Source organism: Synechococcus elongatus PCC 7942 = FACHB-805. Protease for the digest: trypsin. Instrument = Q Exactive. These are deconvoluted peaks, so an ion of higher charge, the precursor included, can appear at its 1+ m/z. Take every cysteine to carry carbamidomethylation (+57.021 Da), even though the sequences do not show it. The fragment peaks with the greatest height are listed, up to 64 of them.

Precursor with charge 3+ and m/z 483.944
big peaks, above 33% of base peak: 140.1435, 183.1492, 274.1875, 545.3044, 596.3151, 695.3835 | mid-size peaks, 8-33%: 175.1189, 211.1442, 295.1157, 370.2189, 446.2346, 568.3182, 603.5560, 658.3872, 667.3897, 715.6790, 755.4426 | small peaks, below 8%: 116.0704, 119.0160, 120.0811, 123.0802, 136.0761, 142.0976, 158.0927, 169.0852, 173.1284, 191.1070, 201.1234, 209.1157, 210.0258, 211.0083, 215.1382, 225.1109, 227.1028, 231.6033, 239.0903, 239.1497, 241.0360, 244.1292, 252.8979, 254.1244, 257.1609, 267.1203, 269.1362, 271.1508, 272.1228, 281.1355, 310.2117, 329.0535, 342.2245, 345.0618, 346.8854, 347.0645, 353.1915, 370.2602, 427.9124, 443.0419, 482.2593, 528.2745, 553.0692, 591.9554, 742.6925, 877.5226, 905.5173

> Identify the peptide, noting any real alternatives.
NRVPEVPIVGDVR
Match confidence: high, 99%

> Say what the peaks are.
{"y1-NH3+": 158.0927, "y1+": 175.1189, "int PI-CO": 183.1492, "int PI": 211.1442, "int PE": 227.1028, "b2-NH3+": 254.1244, "y2-NH3+": 257.1609, "b2+": 271.1508, "int VGD": 272.1228, "y2+": 274.1875, "int VPI": 310.2117, "a3+": 342.2245, "b3-NH3+": 353.1915, "b3+": 370.2189, "y4+": 446.2346, "int PIVGD": 482.2593, "y5-NH3+": 528.2745, "y5+": 545.3044, "a5+": 568.3182, "b5+": 596.3151, "y6+": 658.3872, "a6+": 667.3897, "b6+": 695.3835, "y7+": 755.4426, "a8+": 877.5226, "b8+": 905.5173}

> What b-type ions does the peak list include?
b2, b3, b5, b6 and b8.

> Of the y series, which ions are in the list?
y1, y2, y4, y5, y6 and y7.

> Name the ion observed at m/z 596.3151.
m/z 596.3151, ion b5+, the first 5 residues (NRVPE), charge 1+.